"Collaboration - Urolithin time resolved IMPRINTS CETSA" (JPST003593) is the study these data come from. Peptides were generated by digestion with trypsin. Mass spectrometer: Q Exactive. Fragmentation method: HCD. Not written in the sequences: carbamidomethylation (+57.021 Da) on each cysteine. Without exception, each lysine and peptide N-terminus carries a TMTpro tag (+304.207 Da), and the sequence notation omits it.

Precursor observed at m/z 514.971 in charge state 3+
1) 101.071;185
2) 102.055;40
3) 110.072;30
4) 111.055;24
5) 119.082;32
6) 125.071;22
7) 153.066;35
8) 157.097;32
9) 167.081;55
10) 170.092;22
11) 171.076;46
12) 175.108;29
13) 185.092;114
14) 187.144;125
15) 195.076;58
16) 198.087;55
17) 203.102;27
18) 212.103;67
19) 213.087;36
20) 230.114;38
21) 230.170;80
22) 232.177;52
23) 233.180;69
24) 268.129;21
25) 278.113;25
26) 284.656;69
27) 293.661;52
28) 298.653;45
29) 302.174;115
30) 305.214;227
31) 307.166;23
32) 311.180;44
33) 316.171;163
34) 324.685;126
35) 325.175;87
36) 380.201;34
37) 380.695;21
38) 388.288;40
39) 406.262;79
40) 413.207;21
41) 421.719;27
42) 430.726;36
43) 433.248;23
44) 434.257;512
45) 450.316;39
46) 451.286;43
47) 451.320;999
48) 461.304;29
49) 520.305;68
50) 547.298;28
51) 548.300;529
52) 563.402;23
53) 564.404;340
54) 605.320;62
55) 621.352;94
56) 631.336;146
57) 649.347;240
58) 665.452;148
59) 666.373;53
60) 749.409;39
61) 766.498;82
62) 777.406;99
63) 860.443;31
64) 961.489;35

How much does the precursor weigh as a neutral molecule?
The value is 1541.891 Da, the product of (m/z − 1.00728) and 3.

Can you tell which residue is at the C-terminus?
K (lysine).

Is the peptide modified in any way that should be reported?
Modifications to report: none.

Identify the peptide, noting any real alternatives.
ENTQTTIK, 0.99

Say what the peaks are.
451.32: y1 +K, 564.40: y2 +I, 665.45: y3 +T, 766.50: y4 +T, 434.26: b1 +E, 548.30: b2 +N, 649.35: b3 +T, 777.41: b4 +Q, 631.34: b3-H2O, 860.44: b5-H2O, 961.49: b6-H2O, 406.26: a1, 520.31: a2, 621.35: a3, 749.41: a4, 175.11: internal-TT-CO, 185.09: internal-TT-H2O, 203.10: internal-TT, 212.10: internal-TQ-H2O, 230.11: internal-TQ, 101.07: immonium Q, 102.06: immonium E, 305.21: tag ion

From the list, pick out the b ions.
b1, b2, b3 and b4.

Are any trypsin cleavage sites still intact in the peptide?
It has none.

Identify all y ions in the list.
y1, y2, y3 and y4.

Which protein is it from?
Heterogeneous nuclear ribonucleoprotein K (HNRNPK, P61978), residues 172 to 179.